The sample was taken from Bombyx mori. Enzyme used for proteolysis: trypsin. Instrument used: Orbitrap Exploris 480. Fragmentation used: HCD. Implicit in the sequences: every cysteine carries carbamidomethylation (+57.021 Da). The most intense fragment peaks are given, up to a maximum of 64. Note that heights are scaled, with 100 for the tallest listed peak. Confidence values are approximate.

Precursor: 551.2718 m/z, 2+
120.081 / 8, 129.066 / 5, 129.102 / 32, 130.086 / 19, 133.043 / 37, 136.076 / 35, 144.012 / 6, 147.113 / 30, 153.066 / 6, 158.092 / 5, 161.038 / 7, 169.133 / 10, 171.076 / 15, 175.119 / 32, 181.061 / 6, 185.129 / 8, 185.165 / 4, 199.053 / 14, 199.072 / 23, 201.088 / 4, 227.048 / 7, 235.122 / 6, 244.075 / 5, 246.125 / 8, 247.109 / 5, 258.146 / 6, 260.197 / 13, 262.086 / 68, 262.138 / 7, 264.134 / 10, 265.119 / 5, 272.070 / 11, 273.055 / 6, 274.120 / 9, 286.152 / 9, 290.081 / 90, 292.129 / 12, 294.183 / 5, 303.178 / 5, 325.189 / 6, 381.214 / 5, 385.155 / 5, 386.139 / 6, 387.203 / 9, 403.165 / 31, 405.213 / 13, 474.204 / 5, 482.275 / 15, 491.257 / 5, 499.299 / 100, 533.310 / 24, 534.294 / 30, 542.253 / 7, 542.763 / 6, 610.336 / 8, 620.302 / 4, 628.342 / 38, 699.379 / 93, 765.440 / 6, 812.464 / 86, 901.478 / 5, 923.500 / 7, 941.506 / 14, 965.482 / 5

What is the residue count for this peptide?
It has 9 residues.

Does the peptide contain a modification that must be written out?
No reportable modification.

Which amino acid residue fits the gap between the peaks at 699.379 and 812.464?
The gap equals 113.085 and corresponds to leucine or isoleucine (L/I), which has a residue mass of 113.084.

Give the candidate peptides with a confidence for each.
* CELAEPVQR [0.99]

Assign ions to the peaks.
[(175.119, "y1"), (303.178, "y2"), (499.299, "y4"), (628.342, "y5"), (699.379, "y6"), (812.464, "y7"), (941.506, "y8"), (290.081, "b2"), (403.165, "b3"), (474.204, "b4"), (158.092, "y1-NH3"), (286.152, "y2-NH3"), (482.275, "y4-NH3"), (610.336, "y5-H2O"), (923.500, "y8-H2O"), (272.070, "b2-H2O"), (385.155, "b3-H2O"), (133.043, "a1"), (262.086, "a2"), (542.763, "precursor-NH3^2"), (185.129, "int LA"), (201.088, "int AE"), (325.189, "int PVQ")]